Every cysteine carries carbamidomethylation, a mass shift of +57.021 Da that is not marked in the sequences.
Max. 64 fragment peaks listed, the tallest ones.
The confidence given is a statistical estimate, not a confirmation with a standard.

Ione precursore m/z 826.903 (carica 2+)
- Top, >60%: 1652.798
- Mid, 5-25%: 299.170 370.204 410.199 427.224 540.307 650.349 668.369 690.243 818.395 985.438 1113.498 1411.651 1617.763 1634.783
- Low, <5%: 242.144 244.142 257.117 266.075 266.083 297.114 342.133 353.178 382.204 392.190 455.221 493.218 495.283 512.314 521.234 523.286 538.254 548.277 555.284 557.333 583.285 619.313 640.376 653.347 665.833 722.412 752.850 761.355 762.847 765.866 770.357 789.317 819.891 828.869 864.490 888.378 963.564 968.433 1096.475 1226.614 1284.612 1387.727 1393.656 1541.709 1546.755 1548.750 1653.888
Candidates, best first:
1. LQQGLQPVVDHATCS: confident, 99%
Theoretical neutral mass: 1651.7988 Da; Matched intensity: 81%; Bonds covered: 10 of 14; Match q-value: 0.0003; Specificity: one end was not made by the enzyme
Labelled peaks:
* 242.144 = b2+
* 266.083 = y2+
* 299.170 = QGL internal
* 353.178 = b3-NH3+
* 370.204 = b3+
* 410.199 = b4-NH3+
* 427.224 = b4+
* 493.218 = y9++
* 512.314 = a5+
* 523.286 = b5-NH3+
* 540.307 = b5+
* 548.277 = PVVDH internal
* 619.313 = PVVDHA internal
* 640.376 = a6+
* 650.349 = b6-H2O+
* 668.369 = b6+
* 690.243 = y6+
* 761.355 = y14-H2O++
* 765.866 = b14-NH3++
* 770.357 = y14++
* 789.317 = y7+
* 818.395 = parent-NH3++
* 864.490 = b8+
* 888.378 = y8+
* 963.564 = b9+
* 985.438 = y9+
* 1096.475 = y10-NH3+
* 1113.498 = y10+
* 1387.727 = b13+
* 1393.656 = y13-H2O+
* 1411.651 = y13+
* 1652.798 = parent+

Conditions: The enzyme used for digestion was trypsin.